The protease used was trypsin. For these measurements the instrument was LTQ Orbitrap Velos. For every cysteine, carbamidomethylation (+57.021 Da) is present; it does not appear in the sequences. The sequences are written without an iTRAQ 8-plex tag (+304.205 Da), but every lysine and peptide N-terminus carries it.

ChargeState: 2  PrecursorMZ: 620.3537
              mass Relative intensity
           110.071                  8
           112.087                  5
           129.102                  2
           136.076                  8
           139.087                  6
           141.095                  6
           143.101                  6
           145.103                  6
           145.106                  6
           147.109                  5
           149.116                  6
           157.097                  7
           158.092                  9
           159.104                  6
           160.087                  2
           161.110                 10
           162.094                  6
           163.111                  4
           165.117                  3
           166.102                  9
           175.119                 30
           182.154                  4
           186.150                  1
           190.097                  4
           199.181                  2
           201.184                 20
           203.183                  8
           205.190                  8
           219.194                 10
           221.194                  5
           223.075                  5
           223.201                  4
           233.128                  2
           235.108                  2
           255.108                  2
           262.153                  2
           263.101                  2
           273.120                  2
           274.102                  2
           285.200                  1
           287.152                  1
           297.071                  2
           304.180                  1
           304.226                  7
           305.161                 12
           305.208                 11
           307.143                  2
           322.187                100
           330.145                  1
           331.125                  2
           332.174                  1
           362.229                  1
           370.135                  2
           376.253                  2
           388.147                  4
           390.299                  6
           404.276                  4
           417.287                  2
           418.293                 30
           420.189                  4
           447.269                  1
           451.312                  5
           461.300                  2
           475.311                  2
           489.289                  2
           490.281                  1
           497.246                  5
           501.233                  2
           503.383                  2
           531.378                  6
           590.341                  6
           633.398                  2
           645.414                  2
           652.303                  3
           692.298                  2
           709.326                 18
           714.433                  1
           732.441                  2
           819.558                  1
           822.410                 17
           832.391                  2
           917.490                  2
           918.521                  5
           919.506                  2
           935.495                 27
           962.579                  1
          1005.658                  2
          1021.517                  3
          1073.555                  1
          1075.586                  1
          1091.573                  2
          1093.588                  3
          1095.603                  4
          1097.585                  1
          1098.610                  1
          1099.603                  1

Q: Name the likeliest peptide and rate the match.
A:
1) LIGGSADFR 0.99

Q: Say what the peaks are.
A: 175.119: y1, 322.187: y2, 652.303: y6, 709.326: y7, 822.410: y8, 418.293: b1, 531.378: b2, 918.521: b7, 158.092: y1-NH3, 305.161: y2-NH3, 420.189: y3-NH3, 692.298: y7-NH3, 390.299: a1, 503.383: a2, 235.108: int. DF-CO, 263.101: int. DF, 273.120: int. GGSA, 274.102: int. SAD, 331.125: int. GSAD, 112.087: imm(R-NH3)

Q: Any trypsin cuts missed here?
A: Zero.

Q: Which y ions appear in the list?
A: y1, y2, y6, y7 and y8.